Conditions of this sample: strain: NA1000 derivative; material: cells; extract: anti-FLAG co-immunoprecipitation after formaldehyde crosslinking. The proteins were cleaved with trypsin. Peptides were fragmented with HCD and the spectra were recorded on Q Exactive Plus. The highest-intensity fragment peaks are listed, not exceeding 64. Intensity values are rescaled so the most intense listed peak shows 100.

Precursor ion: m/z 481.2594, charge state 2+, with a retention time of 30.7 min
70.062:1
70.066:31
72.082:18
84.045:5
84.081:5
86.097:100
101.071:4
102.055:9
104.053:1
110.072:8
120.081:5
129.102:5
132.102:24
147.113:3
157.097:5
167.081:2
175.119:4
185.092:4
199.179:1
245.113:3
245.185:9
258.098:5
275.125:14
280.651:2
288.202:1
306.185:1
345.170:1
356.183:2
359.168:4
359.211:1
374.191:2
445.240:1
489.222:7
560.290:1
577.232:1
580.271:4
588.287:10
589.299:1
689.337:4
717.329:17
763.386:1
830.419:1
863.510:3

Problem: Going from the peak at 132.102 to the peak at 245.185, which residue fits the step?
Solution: The residue mass of leucine or isoleucine (L/I) is 113.084, which matches the gap of 113.083.

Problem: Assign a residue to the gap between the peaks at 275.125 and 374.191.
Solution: A difference of 99.066 is observed; it matches valine (V), residue mass 99.068.

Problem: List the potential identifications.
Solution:
1. HHVDVELI (0.99)

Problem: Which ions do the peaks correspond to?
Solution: 132.102 is y1 +I, 245.185 is y2 +L, 275.125 is b2 +HH, 374.191 is b3 +V, 489.222 is b4 +D, 245.113 is b4++, 588.287 is b5 +V, 717.329 is b6 +E, 359.168 is b6++, 830.419 is b7 +L, 356.183 is b3-H2O, 560.290 is a5, 689.337 is a6, 72.082 is imm. V, 84.045 is imm. E-H2O, 86.097 is imm. L/I, 102.055 is imm. E, 110.072 is imm. H

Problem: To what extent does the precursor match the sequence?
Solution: Theoretical m/z = 481.2587, thus error = +1.4 ppm.

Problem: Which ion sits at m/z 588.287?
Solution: Peak at m/z 588.287, assigned b5: the first 5 residues (HHVDV), charge 1+.

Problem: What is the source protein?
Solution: Quinolinate synthase (nadA, B8H2F3), residues 360 to 367.